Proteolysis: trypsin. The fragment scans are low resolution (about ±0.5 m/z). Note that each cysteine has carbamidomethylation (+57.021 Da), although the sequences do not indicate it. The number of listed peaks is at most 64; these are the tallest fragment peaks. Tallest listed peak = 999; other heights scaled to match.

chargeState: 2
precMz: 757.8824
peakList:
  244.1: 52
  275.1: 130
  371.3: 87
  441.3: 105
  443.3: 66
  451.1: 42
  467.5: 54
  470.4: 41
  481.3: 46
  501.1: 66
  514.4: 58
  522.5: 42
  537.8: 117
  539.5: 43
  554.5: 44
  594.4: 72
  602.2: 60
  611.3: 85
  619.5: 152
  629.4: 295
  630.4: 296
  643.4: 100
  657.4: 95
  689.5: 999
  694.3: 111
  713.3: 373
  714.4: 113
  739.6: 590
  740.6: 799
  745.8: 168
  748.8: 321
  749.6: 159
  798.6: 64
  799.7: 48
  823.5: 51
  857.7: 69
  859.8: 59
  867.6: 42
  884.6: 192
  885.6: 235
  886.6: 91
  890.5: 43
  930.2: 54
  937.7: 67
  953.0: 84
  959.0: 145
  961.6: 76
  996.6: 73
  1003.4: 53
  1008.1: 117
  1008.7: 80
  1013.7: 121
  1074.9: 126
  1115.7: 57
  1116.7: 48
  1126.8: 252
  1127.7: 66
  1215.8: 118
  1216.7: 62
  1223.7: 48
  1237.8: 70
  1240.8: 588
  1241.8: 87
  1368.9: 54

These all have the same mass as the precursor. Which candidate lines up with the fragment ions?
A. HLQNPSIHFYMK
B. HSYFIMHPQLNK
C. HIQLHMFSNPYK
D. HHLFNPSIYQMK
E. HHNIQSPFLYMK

HHNIQSPFLYMK, listed as E.

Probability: 99%
Interpreted peaks:
* 275.1 = b2
* 371.3 = b3-18
* 441.3 = y3
* 443.3 = y7^2
* 537.8 = b9^2
* 554.5 = y4
* 619.5 = b10^2
* 630.4 = b5
* 689.5 = y11^2
* 748.8 = p-18^2
* 798.6 = y6
* 867.6 = y7-18
* 885.6 = y7
* 886.6 = y7 M+1
* 961.6 = b8
* 996.6 = y8-17
* 1013.7 = y8
* 1126.8 = y9
* 1127.7 = y9 M+1
* 1223.7 = y10-17
* 1237.8 = b10
* 1240.8 = y10
* 1241.8 = y10 M+1
* 1368.9 = b11